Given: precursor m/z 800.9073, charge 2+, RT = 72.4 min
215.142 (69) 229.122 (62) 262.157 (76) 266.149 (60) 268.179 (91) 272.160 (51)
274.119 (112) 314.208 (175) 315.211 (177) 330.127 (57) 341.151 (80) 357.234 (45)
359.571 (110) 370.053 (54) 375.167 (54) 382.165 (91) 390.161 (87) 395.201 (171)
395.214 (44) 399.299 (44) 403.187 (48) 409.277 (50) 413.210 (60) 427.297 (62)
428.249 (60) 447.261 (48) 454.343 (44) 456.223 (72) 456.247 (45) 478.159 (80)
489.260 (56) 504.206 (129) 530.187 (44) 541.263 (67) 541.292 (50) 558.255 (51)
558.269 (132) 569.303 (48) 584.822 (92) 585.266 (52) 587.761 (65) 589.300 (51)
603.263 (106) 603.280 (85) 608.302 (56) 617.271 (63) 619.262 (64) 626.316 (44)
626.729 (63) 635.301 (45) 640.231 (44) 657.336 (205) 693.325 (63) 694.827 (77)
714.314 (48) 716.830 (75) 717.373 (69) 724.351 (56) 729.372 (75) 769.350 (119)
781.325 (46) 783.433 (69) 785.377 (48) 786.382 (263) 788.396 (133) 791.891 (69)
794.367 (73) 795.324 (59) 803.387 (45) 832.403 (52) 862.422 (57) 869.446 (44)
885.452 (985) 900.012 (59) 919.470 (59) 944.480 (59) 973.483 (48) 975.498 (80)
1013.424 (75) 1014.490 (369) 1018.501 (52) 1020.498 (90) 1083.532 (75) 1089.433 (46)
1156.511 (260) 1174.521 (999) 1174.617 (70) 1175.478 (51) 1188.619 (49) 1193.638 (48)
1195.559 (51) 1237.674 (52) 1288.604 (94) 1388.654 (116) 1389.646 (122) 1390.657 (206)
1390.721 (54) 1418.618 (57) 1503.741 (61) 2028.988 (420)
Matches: {"VLTLC(cam)EVEVYGYR": 0.99}
Molecular formula: C72H113N17O22S | Calculated monoisotopic mass: 1599.7967 Da | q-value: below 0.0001 | Protein match: Si:ch211-215k15.4 (LOC116036024, A0A8C9Z166) | Residues: 153-165 | Observed mass: 1599.800 Da | Order not fixed by the main ion series: V1-L2, G11-R13
Explained peaks: {"395.201": "y3", "558.269": "y4", "657.336": "y5", "786.382": "y6", "885.452": "y7", "1014.490": "y8", "1174.521": "y9", "587.761": "y9++", "1388.654": "y11", "694.827": "y11++", "314.208": "b3", "427.297": "b4", "944.480": "b8", "769.350": "y6-NH3", "1156.511": "y9-H2O", "635.301": "y10-H2O++", "409.277": "b4-H2O", "569.303": "b5-H2O", "1188.619": "b10-H2O", "399.299": "a4", "791.891": "parent-H2O++", "375.167": "int TLC(cam)", "1389.646": "y11 isotope", "1390.657": "y11 2nd isotope"}

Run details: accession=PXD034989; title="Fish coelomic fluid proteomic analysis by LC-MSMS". Peptides were produced with trypsin as the protease. Spectra from timsTOF Pro.